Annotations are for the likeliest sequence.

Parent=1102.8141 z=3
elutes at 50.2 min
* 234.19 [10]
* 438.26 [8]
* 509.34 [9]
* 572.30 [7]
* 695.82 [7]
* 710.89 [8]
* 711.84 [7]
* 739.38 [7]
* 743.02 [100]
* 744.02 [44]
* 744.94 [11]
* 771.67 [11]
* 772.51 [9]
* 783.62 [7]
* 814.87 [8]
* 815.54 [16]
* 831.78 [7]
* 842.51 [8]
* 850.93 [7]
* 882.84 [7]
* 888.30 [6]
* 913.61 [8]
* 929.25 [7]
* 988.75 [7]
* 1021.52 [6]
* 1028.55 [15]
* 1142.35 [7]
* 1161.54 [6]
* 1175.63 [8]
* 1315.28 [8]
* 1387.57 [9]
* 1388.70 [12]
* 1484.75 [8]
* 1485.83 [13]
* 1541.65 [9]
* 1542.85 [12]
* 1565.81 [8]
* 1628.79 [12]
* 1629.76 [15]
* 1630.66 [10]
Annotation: 234.19 is y2; 438.26 is y4; 509.34 is y5; 842.51 is y8; 913.61 is y9; 1028.55 is y10; 1175.63 is y11; 1387.57 is y13; 1484.75 is y14; 743.02 is y14++; 1541.65 is y15; 771.67 is y15++; 1628.79 is y16; 814.87 is y16++; 1565.81 is b14; 783.62 is b14++; 1629.76 is y16 M+1
Rank 1: NGVGSNENDWSYQNISGPPDFDAVSFAGM[+15.9949]SK
Reliability: 90%
Close rivals: nothing close
Mods: oxidation on M29 | Calculated monoisotopic mass: 3305.4208 Da | Error: -0.1 ppm | Bond coverage: 12 of 30 | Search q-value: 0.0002 | Protein match: Glucanase (cel9Q, Q0PRN4) | Organism: Ruminiclostridium cellulolyticum

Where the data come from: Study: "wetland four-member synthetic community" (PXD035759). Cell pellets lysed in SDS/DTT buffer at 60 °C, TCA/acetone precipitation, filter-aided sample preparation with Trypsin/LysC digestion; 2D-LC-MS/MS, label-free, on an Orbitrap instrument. Sample details: organism: Ruminiclostridium cellulolyticum + Desulfovibrio vulgaris + Methanospirillum hungatei + Methanosaeta concilii; strain: H10 + Hildenborough + JF-1 + GP6; material: cells (quad-culture cell pellet); medium: modified VM medium with 10 g/L cellulose. Digestion enzyme: trypsin. Fragment spectra were generated by HCD and measured on LTQ Orbitrap Elite. Fragment masses are of low resolution, good to about 0.5 m/z.